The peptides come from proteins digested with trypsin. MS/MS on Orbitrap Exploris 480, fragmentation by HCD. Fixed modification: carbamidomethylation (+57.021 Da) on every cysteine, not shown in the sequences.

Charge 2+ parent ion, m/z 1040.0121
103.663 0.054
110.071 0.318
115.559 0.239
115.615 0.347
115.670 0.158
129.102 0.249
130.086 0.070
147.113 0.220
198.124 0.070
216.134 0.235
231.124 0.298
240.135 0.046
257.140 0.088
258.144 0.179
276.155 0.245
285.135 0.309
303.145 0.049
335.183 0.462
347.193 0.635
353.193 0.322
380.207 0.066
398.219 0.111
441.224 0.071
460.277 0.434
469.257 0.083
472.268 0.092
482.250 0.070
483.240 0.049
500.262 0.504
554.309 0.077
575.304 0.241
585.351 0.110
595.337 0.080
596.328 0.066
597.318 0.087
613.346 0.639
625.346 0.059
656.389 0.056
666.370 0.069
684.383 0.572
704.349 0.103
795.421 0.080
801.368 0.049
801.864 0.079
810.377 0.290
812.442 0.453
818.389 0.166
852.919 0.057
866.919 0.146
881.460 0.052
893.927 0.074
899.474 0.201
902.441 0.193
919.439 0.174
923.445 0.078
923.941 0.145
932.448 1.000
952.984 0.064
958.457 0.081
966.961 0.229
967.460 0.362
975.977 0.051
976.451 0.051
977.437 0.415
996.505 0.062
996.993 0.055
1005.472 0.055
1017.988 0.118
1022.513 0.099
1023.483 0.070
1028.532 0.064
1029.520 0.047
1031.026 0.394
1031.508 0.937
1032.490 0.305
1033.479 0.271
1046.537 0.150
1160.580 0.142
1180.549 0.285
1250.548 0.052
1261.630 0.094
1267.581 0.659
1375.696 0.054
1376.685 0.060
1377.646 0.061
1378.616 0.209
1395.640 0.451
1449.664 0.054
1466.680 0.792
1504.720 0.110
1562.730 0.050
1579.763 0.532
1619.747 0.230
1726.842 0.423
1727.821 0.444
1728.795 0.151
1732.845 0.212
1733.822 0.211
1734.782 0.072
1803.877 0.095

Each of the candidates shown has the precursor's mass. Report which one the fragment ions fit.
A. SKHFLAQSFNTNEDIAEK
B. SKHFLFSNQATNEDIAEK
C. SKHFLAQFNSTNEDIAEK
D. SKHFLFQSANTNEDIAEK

SKHFLAQSFNTNEDIAEK, labeled A. b and y ions matched: 34 for A, 28 for B, 32 for C and 30 for D.

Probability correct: 99%
Assignments: imm H 110.071 | y1-H2O 129.102 | y1-NH3 130.086 | y1 147.113 | b2-H2O 198.124 | b2 216.134 | internal HF-CO 257.140 | y2-H2O 258.144 | y2 276.155 | internal HF 285.135 | b3-H2O 335.183 | y3 347.193 | b3 353.193 | internal HFL 398.219 | y4 460.277 | internal HFLA 469.257 | a4 472.268 | b4-H2O 482.250 | b4-NH3 483.240 | b4 500.262 | y5 575.304 | a5 585.351 | b5-H2O 595.337 | b5 613.346 | a6 656.389 | b6-H2O 666.370 | b6 684.383 | y6 704.349 | b7-NH3 795.421 | y7-NH3 801.368 | b14-NH3²⁺ 801.864 | b14²⁺ 810.377 | b7 812.442 | y7 818.389 | b15²⁺ 866.919 | b8-H2O 881.460 | b16-NH3²⁺ 893.927 | b8 899.474 | b16²⁺ 902.441 | y8 919.439 | y16-H2O²⁺ 923.445 | y16-NH3²⁺ 923.941 | y16²⁺ 932.448 | b17²⁺ 966.961 | b17²⁺ isotope 967.460 | b9-H2O 1028.532 | b9-NH3 1029.520 | y9 1033.479 | b9 1046.537 | b10 1160.580 | y10 1180.549 | y11-NH3 1250.548 | b11 1261.630 | y11 1267.581 | y12-NH3 1378.616 | y12 1395.640 | y13 1466.680 | b13 1504.720 | y14-NH3 1562.730 | y14 1579.763 | b14 1619.747 | y15 1726.842 | b15 1732.845 | b16 1803.877